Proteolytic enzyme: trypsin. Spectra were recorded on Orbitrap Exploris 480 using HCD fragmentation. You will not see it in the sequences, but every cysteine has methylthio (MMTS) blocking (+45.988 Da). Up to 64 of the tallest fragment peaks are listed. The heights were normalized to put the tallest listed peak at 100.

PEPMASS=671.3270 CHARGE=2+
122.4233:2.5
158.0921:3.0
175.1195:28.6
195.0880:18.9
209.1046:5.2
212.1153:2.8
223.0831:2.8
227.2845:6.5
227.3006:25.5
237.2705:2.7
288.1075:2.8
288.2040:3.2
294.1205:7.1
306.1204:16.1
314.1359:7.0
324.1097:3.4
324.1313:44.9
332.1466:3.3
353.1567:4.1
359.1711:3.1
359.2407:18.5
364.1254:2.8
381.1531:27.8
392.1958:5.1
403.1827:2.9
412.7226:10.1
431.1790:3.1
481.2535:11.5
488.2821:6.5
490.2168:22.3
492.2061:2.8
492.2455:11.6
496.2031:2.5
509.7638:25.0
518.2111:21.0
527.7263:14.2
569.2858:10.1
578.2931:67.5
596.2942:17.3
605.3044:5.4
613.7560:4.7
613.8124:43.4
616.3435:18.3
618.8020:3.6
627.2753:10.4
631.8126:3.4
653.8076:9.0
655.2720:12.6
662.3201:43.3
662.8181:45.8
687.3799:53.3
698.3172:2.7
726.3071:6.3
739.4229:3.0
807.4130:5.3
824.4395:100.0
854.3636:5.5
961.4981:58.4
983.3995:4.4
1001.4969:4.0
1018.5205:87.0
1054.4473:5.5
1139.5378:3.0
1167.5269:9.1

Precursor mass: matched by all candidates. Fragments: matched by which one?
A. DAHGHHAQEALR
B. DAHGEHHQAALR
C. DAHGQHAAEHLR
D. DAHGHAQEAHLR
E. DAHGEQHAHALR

The answer is A. b and y ions matched to peaks: 24 for A, 16 for B, 13 for C, 16 for D and 16 for E.

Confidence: 99%
What each peak is:
- 175.1195: y1
- 288.2040: y2
- 359.2407: y3
- 488.2821: y4
- 616.3435: y5
- 687.3799: y6
- 824.4395: y7
- 412.7226: y7 2+
- 961.4981: y8
- 481.2535: y8 2+
- 1018.5205: y9
- 509.7638: y9 2+
- 578.2931: y10 2+
- 613.8124: y11 2+
- 324.1313: b3
- 381.1531: b4
- 518.2111: b5
- 655.2720: b6
- 726.3071: b7
- 854.3636: b8
- 492.2061: b9 2+
- 1054.4473: b10
- 527.7263: b10 2+
- 1167.5269: b11
- 158.0921: y1-NH3
- 807.4130: y7-NH3
- 1001.4969: y9-NH3
- 569.2858: y10-H2O 2+
- 605.3044: y11-NH3 2+
- 306.1204: b3-H2O
- 353.1567: a4
- 490.2168: a5
- 627.2753: a6
- 698.3172: a7
- 1139.5378: a11
- 662.3201: parent-H2O 2+
- 662.8181: parent-NH3 2+
- 195.0880: int(HG)
- 209.1046: int(AH)
- 332.1466: int(HGH)
- 403.1827: int(AHGH)